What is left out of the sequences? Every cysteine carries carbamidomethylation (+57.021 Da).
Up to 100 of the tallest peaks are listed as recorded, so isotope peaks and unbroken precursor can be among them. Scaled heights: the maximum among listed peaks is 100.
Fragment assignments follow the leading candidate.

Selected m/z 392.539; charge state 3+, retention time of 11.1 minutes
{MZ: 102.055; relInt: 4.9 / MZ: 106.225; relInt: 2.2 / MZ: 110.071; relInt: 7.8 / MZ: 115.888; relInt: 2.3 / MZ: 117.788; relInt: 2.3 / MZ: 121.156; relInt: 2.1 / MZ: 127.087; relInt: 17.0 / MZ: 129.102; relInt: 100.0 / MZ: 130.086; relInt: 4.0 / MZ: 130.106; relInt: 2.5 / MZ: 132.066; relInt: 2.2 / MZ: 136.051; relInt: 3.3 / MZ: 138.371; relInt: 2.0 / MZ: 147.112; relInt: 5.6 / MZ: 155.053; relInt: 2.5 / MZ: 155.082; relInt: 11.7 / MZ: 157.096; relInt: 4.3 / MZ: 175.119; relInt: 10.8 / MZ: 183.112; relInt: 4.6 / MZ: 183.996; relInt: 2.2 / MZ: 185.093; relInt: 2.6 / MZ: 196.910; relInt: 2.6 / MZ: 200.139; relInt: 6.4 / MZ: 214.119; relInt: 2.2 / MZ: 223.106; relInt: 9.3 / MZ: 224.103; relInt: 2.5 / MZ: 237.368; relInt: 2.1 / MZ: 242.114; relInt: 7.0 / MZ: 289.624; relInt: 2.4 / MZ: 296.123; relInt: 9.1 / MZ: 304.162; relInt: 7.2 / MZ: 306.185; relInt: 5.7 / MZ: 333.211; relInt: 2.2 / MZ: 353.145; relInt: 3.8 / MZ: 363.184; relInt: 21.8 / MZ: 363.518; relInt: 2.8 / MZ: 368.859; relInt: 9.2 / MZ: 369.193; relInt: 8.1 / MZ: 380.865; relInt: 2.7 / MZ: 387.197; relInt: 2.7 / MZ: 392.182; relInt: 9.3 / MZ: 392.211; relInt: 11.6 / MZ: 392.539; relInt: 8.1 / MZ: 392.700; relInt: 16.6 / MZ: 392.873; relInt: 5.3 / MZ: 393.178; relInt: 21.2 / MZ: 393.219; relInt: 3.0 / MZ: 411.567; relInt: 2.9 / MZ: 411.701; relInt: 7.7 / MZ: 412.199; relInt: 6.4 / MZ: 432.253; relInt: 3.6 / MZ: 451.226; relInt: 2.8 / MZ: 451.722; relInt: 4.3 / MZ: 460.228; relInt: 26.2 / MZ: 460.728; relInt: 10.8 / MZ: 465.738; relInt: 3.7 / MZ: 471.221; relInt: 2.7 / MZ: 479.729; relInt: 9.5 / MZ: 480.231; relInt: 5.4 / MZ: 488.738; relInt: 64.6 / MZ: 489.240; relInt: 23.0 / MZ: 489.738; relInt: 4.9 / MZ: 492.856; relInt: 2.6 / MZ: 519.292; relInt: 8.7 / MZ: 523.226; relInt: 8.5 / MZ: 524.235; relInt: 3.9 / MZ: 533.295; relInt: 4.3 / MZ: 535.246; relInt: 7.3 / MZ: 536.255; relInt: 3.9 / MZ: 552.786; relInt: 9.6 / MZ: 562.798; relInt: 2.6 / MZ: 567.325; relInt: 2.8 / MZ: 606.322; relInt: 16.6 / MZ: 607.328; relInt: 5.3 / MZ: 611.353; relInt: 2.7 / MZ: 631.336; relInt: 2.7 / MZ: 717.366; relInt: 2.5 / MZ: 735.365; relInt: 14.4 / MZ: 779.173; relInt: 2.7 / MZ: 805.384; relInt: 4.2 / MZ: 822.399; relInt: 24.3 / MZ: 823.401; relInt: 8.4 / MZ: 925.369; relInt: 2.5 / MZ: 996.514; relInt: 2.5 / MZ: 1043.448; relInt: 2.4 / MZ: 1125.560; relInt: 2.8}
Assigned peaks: E immonium (102.055), int GP-CO (127.087), int GP (155.082), int PS-CO (157.096), y(1)+ (175.119), b(2)-NH3+ (183.112), int PS (185.093), b(2)+ (200.139), int GPS-H2O (224.103), int GPS (242.114), y(2)+ (304.162), y(10)+++ (368.859), y(10)+++ M+1 (369.193), parent+++ (392.539), parent+++ M+1 (392.873), y(7)++ (411.701), y(7)++ M+1 (412.199), y(3)+ (432.253), y(8)-H2O++ (451.226), y(8)++ (460.228), y(8)++ M+1 (460.728), y(9)-H2O++ (479.729), y(9)-H2O++ M+1 (480.231), y(9)++ (488.738), y(9)++ M+1 (489.240), y(9)++ M+2 (489.738), y(4)+ (519.292), y(10)++ (552.786), y(5)+ (606.322), y(5)+ M+1 (607.328), y(6)+ (735.365), y(7)+ (822.399), y(7)+ M+1 (823.401)
Best match: AKGPSESSKER, 0.99
Protein: D-aminoacyl-tRNA deacylase 1 (DTD1, Q8TEA8)
Precursor neutral mass: 1174.595 Da
Order not shown by the fragments: none

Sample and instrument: Taxon: Homo sapiens. enzyme=trypsin. Method used for fragmentation: HCD.